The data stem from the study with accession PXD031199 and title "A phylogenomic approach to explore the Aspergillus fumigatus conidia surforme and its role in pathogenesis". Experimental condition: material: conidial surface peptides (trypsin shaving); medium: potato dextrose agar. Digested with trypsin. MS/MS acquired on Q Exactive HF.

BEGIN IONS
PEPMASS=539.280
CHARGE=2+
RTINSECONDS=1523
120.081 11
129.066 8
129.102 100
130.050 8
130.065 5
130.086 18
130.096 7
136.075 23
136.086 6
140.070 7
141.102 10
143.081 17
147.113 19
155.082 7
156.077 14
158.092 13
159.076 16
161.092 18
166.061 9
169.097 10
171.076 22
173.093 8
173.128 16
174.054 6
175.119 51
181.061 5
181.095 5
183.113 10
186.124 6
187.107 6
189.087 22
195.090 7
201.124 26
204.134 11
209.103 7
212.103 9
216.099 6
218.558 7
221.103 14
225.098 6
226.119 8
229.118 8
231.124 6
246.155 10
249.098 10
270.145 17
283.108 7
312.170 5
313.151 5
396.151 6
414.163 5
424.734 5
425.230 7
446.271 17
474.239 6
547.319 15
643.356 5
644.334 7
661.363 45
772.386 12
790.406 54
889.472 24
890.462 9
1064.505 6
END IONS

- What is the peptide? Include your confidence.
  STVENTSIAR
Confidence in the match: 99%

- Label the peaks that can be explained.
  790.41 [y7], 175.12 [y1], 661.36 [y6], 889.47 [y8], 171.08 [b2-18], 189.09 [b2], 161.09 [a2], 270.15 [b3-18], 446.27 [y4], 547.32 [y5], 158.09 [y1-17], 772.39 [y7-18], 246.16 [y2], 644.33 [y6-17], 643.36 [y6-18]